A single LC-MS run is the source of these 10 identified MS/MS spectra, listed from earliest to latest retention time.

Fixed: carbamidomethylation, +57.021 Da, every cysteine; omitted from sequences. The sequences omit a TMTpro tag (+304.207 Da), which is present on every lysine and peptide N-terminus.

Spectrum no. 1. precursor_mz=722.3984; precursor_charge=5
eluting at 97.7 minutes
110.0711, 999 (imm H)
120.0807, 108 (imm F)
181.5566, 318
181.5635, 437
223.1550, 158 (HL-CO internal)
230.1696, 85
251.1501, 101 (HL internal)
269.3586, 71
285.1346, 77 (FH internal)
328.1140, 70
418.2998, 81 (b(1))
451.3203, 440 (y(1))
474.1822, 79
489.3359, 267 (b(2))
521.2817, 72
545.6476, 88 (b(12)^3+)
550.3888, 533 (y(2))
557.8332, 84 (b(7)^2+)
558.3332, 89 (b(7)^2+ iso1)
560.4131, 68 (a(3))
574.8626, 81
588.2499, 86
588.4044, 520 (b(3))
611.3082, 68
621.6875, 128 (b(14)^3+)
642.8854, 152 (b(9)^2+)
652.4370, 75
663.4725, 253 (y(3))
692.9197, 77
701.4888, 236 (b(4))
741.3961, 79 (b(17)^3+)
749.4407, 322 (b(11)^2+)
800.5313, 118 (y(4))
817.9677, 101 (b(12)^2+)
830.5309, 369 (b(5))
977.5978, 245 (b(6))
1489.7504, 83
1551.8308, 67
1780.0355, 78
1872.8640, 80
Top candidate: LAVIEFHLGVNHIDTEELSAGEEHLVK
Confidence: 0.99
Other candidates: -
Theoretical neutral mass: 3606.9543 Da; Mass error: +0.4 ppm; Order not shown by the fragments: L8-G9, V10-N11, I13-D14, T15-E17, L18-E23

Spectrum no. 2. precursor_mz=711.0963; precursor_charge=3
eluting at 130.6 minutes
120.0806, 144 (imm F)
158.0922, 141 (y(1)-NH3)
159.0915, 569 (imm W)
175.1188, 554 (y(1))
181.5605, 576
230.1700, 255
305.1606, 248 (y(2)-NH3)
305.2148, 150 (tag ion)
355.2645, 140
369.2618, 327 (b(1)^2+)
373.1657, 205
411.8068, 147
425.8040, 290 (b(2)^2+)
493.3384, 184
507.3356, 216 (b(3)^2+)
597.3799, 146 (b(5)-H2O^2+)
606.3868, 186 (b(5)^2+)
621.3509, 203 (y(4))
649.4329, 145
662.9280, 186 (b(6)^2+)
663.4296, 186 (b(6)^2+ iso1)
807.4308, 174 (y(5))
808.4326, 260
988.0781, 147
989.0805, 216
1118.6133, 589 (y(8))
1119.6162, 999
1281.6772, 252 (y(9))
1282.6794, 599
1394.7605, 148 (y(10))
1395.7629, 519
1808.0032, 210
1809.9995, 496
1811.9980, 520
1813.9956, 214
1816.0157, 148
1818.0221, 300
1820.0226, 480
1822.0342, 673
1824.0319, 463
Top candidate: KIYPTIWWLFR
Confidence: 0.99
Other candidates: -
Theoretical neutral mass: 2130.2639 Da; Mass error: +1.5 ppm; Order not shown by the fragments: P4-T5, W8-F10

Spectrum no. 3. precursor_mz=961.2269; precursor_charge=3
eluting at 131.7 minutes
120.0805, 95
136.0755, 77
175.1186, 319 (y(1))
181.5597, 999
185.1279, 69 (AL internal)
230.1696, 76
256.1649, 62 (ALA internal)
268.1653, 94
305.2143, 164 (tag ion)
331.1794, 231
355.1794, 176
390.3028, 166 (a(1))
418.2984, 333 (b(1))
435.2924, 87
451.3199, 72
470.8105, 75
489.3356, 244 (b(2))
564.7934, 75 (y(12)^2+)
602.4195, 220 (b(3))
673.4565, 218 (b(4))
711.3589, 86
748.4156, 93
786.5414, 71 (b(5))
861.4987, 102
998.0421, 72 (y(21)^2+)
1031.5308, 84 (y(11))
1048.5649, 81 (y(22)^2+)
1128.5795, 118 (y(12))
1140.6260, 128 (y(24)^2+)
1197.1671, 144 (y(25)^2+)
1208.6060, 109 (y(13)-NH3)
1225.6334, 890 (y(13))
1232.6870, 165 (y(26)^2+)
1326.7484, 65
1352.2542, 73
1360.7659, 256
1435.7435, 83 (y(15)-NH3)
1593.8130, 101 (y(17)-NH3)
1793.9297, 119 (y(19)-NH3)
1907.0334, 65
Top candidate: IALALTAISLGTARPPPSMSAAGLAAR
Confidence: 0.90
Other candidates: -
Theoretical neutral mass: 2880.6544 Da; Mass error: +1.6 ppm; Order not shown by the fragments: A7-R14, P17-A26

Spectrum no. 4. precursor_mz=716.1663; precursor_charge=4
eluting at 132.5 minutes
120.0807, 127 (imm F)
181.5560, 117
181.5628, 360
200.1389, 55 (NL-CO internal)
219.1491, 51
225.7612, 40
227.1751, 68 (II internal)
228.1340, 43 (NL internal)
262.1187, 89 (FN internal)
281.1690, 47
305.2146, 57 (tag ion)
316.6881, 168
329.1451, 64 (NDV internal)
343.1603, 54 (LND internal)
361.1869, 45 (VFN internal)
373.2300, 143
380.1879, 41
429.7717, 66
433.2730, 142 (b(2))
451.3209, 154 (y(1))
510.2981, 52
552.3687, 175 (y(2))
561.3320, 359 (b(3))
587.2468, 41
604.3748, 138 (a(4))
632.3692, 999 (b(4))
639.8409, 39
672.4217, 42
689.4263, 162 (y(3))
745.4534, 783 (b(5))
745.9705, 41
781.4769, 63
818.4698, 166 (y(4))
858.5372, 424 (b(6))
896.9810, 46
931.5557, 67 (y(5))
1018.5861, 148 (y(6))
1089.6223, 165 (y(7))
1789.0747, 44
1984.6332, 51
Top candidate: GAQAIIIVFNLNDVASLEHTK
Confidence: 0.99
Other candidates: -
Theoretical neutral mass: 2860.6308 Da; Mass error: +1.9 ppm; Order not shown by the fragments: G1-A2, I7-V14

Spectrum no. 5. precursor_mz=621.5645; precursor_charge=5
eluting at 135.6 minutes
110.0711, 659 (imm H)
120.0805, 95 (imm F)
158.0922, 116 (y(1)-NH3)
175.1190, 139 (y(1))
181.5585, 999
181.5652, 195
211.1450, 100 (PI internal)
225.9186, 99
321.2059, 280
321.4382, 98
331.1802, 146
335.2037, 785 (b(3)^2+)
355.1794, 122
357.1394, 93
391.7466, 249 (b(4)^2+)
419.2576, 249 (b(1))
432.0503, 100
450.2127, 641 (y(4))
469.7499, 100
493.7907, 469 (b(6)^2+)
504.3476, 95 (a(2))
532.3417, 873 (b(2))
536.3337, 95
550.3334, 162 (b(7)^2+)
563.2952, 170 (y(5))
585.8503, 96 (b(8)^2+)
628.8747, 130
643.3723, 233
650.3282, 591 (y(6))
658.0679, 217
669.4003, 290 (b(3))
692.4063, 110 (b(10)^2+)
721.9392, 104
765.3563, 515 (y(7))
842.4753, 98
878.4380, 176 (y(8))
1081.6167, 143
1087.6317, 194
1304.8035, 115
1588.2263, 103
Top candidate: NIHIFGLANVLHRPIILLDSLSGMR
Confidence: 0.99
Other candidates: -
Theoretical neutral mass: 3102.7813 Da; Mass error: +1.5 ppm; Order not shown by the fragments: F5-G6, N9-V10, L11-L17, S22-M24

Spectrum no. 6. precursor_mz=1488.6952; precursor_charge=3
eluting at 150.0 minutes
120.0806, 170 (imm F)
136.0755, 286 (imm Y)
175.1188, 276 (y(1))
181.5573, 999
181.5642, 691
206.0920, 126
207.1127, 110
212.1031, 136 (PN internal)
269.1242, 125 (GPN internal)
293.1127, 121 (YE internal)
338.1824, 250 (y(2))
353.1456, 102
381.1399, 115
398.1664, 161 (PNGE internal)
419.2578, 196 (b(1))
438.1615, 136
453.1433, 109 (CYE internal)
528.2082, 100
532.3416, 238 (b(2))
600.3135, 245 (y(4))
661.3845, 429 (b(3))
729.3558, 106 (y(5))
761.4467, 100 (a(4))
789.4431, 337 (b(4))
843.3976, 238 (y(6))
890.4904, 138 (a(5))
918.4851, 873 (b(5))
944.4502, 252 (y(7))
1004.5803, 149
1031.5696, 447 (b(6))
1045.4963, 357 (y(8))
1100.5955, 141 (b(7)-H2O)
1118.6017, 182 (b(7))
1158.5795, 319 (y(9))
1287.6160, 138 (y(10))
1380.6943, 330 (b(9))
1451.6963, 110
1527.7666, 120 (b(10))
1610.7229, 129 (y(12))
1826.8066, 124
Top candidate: NLEQEISFDFGPNGEFAYLYSQCYELTTNEYVYR
Confidence: 0.99
Other candidates: -
Theoretical neutral mass: 4463.0541 Da; Mass error: +2.2 ppm; Order not shown by the fragments: F8-D9, G11-Q22, C23-Y24, Y31-V32

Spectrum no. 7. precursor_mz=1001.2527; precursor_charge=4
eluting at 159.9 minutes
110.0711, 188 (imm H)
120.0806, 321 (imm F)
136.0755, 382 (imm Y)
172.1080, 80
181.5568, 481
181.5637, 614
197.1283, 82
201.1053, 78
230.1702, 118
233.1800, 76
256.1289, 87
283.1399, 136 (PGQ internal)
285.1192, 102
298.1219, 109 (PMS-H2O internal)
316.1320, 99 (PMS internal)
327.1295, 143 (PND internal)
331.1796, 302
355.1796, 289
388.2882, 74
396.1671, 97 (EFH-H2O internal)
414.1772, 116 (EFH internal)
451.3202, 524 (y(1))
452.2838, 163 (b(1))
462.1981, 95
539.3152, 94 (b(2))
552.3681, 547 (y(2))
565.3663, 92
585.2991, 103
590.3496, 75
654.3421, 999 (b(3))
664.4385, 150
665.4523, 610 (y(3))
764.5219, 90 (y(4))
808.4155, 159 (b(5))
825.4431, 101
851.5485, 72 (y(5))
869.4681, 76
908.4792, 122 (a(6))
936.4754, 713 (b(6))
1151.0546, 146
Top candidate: FSDPGQPMSFVLEFHFEPNDYFTNSVLTK
Confidence: 0.90
Other candidates: -
Theoretical neutral mass: 4000.9843 Da; Mass error: -0.6 ppm; Order not shown by the fragments: P4-G5, P7-N24

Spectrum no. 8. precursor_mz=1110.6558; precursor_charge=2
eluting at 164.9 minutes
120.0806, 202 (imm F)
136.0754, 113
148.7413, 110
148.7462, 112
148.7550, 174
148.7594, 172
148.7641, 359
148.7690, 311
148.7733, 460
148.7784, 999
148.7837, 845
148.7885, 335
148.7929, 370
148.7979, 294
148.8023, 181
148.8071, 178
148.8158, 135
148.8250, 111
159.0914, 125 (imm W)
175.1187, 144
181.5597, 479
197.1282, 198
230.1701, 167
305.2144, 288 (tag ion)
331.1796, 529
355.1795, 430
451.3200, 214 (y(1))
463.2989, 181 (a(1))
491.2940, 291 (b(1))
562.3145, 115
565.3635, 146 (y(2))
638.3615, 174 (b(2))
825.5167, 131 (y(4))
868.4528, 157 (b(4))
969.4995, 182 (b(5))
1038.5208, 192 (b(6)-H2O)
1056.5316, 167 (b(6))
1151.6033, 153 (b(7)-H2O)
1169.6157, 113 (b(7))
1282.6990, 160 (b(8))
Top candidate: WFTETSIILFLNK
Confidence: 0.99
Other candidates: -
Theoretical neutral mass: 2219.2851 Da; Mass error: +5.4 ppm; Order not shown by the fragments: T3-E4, F10-L11

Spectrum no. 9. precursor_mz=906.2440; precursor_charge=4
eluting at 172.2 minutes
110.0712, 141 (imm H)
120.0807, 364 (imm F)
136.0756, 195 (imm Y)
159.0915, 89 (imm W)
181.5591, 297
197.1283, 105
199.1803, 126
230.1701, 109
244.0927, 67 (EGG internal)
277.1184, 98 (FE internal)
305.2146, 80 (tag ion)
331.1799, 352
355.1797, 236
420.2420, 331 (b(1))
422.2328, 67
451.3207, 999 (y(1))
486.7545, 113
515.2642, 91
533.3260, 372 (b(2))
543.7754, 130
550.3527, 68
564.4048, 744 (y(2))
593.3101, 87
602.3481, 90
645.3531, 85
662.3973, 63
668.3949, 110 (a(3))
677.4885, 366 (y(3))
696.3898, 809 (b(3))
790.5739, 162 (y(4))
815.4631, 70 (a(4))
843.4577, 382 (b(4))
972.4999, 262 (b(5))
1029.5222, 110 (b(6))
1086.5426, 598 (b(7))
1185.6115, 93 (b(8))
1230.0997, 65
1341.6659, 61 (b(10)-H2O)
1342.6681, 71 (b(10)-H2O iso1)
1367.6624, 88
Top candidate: DLYFEGGVSSVYLWDLDHGFAGVILIK
Confidence: 0.90
Other candidates: -
Theoretical neutral mass: 3620.9416 Da; Mass error: +1.5 ppm; Order not shown by the fragments: S9-V23

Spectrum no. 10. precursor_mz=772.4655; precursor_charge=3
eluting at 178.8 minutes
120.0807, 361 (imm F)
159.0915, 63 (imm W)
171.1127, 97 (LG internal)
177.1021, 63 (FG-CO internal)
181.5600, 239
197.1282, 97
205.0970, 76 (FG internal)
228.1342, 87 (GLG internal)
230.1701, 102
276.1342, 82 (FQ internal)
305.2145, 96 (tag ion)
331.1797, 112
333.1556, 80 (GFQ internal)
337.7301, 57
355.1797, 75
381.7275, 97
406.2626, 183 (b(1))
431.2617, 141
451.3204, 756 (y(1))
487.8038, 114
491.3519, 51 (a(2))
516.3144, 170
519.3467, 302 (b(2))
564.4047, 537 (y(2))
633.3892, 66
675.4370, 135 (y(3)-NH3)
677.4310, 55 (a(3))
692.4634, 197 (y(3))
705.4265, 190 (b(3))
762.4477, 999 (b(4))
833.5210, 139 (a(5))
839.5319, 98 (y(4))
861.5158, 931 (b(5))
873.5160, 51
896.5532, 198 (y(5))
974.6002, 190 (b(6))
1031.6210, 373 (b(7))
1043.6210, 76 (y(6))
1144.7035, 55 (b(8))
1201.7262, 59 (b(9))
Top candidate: TIWGVLGLGAFGFQLK
Confidence: 0.99
Other candidates: -
Theoretical neutral mass: 2314.3699 Da; Mass error: +2.1 ppm; Order not shown by the fragments: none

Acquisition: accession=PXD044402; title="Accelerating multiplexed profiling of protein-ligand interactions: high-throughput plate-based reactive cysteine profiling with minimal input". This sample is of Homo sapiens origin. The study develops a plate-based, low-input, 18-plex TMT reactive cysteine profiling platform and uses it to screen electrophile libraries and covalent drugs for cysteine engagement in native human cell proteomes. Compound-treated lysates are labelled with a desthiobiotin iodoacetamide probe, multiplexed with TMT, enriched on streptavidin and analysed by LC-MS/MS. Sample details: strain: HEK293T; material: cell lysate; extract: DBIA-labelled cysteine peptides, streptavidin enrichment. Enzyme used for proteolysis: trypsin. The fragmentation method was HCD, and the measurements were made on Orbitrap Eclipse.